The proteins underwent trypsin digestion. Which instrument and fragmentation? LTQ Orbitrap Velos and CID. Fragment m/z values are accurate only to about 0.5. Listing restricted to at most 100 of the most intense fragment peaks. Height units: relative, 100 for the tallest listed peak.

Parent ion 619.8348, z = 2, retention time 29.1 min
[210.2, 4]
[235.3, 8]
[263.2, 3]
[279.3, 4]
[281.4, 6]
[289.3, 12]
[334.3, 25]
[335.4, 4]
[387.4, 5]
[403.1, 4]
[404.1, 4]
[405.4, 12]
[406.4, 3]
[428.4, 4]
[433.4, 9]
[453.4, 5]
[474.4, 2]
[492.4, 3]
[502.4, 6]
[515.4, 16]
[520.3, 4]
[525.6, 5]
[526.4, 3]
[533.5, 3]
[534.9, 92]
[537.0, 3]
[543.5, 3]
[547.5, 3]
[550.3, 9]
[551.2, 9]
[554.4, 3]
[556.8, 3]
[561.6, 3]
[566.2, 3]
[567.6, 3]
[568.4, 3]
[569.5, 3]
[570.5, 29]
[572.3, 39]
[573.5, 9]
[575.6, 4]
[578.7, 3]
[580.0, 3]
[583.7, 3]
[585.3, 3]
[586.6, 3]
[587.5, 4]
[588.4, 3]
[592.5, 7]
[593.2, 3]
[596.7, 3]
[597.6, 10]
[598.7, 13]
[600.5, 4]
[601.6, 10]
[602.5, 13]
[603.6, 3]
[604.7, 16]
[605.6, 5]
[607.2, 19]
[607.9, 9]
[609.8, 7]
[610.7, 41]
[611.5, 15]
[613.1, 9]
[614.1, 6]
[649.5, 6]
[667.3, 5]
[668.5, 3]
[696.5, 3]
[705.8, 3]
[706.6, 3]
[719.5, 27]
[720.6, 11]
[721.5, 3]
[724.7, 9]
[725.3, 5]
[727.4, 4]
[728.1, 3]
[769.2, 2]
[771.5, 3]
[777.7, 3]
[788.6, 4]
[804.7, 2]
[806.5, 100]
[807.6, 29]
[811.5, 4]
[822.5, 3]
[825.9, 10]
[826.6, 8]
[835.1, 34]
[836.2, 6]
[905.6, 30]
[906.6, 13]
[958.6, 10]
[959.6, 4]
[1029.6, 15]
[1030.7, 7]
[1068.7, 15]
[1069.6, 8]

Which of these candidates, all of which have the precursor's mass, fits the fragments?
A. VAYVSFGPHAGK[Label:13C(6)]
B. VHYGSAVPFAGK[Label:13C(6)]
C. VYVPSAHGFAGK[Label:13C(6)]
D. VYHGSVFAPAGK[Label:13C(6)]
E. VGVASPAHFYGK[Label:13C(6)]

Option A.

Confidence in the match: high
Marked peaks: y2 (210.2), y3 (281.4), y5 (515.4), y6 (572.3), y7 (719.5), y8 (806.5), y9 (905.6), y10 (1068.7), y10²⁺ (534.9), y11²⁺ (570.5), b3 (334.3), b4 (433.4), b5 (520.3), b9 (958.6), b10 (1029.6), y3-H2O (263.2), y8-H2O (788.6), b5-H2O (502.4), b6-H2O (649.5), a4 (405.4), a5 (492.4), a7 (696.5), prec-H2O²⁺ (610.7), y6+i (573.5), y7+i (720.6), y8+i (807.6), y9+i (906.6), b9+i (959.6), b10+i (1030.7), y10+i (1069.6)